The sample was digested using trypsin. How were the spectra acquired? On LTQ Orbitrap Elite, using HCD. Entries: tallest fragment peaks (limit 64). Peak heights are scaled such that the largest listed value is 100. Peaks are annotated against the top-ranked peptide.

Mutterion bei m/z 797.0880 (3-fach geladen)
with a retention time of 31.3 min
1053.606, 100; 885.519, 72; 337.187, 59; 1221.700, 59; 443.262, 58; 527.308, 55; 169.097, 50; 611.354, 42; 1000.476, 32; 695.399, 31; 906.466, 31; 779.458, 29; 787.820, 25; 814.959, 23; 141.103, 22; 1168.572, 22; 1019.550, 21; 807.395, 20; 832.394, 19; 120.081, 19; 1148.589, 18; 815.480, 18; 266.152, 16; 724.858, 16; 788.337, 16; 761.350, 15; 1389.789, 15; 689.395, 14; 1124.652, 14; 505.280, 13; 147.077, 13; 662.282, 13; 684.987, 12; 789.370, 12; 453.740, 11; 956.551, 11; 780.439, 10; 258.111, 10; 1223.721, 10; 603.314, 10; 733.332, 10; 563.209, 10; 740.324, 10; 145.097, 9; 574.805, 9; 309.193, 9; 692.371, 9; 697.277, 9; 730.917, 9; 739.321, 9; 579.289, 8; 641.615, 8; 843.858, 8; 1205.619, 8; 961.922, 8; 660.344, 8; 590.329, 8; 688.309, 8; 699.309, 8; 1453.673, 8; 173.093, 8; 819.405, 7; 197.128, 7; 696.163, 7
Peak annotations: [(120.08, "imm F"), (141.10, "internal AP-CO"), (169.10, "internal AP"), (197.13, "internal PV"), (266.15, "internal PAP"), (337.19, "internal APAP"), (443.26, "y7 2+"), (505.28, "internal PAPAPA"), (527.31, "y9 2+"), (563.21, "b5"), (590.33, "y4"), (611.35, "y11 2+"), (662.28, "b6"), (689.40, "y5"), (695.40, "y13 2+"), (730.92, "y14 2+"), (761.35, "b7"), (814.96, "y16 2+"), (832.39, "b8"), (885.52, "y7"), (956.55, "y8"), (1000.48, "b10"), (1053.61, "y9"), (1124.65, "y10"), (1168.57, "b12"), (1221.70, "y11"), (1389.79, "y13")]
Putative IDs: {"FGQDDVVAPAPAPAPAPVVETK(cam)R": "55%", "FGQDDVVAPAPAPAPAPVVE(cam)TKR": "15%"}
The site of the modification is ambiguous.